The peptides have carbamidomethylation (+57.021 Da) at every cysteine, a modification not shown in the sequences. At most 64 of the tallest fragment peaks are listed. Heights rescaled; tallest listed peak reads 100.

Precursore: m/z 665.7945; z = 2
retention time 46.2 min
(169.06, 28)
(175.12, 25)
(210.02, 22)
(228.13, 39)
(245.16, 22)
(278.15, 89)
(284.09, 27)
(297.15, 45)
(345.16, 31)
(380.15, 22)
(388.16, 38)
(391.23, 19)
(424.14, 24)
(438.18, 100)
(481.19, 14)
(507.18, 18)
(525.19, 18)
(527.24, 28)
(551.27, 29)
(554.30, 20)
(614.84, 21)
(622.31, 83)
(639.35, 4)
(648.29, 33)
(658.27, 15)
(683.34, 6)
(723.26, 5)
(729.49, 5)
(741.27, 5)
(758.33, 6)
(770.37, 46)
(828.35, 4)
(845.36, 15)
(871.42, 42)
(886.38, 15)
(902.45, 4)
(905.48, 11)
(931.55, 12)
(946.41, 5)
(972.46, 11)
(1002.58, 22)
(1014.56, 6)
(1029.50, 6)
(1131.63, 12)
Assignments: 278.15 -> y2 +MK, 391.23 -> y3 +I, 554.30 -> y4 +Y, 683.34 -> y5 +E, 770.37 -> y6 +S, 871.42 -> y7 +T, 972.46 -> y8 +T, 1029.50 -> y9 +G, 169.06 -> b2-H2O, 284.09 -> b3-H2O, 380.15 -> int. SEY, 481.19 -> int. TSEY
First choice: EGDGTTSEYIMK (prob. 99%)
PTMs: none; Formula: C55H87N13O23S; Error: -1.1 ppm; Intensity explained: 31%; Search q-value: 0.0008; Species: Salmo salar

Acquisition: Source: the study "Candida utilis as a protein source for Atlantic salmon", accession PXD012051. The sample is from Salmo salar. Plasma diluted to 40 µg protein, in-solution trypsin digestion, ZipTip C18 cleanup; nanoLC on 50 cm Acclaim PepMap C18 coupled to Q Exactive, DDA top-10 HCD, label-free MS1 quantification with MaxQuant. Proteolysis: trypsin. Instrument for these spectra: Q Exactive.